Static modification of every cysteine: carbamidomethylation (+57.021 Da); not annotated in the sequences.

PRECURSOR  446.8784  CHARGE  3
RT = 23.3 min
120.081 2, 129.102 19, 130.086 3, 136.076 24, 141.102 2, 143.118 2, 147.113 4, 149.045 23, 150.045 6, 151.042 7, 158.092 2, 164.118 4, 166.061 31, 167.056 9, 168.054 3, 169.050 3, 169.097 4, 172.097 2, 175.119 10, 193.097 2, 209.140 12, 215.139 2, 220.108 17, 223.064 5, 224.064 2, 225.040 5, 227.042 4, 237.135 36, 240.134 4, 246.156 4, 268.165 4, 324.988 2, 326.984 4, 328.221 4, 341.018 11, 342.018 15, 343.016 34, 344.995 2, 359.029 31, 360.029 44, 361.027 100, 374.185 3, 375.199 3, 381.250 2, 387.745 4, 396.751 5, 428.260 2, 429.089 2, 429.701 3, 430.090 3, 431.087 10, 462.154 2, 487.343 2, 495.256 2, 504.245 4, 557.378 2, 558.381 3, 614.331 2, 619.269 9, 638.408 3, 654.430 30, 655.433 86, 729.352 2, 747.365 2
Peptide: EGYLEKN[Deamidated]EEAR
Match confidence: 0.90
Molecular formula: C56H87N15O23; Intensity explained: 10%; Backbone bonds with an ion: 6 of 10; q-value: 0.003; Observed mass: 1337.613 Da; Stretches of unproven order: E1-E5
Identified fragments: y1 +R = 175.119, y2 +A = 246.156, y3 +E = 375.199, y4 +E = 504.245, y5 +N[Deamidated] = 619.269, y6 +K = 747.365, y6++ = 374.185, y1-NH3 = 158.092, y6-H2O = 729.352, y7-H2O++ = 429.701, immonium Y = 136.076

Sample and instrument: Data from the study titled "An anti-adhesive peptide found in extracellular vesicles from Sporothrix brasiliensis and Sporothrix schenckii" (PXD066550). Biological source: Sporothrix sp. Peptides were produced with trypsin as the protease. Fragmentation: HCD; instrument: Orbitrap Exploris 480.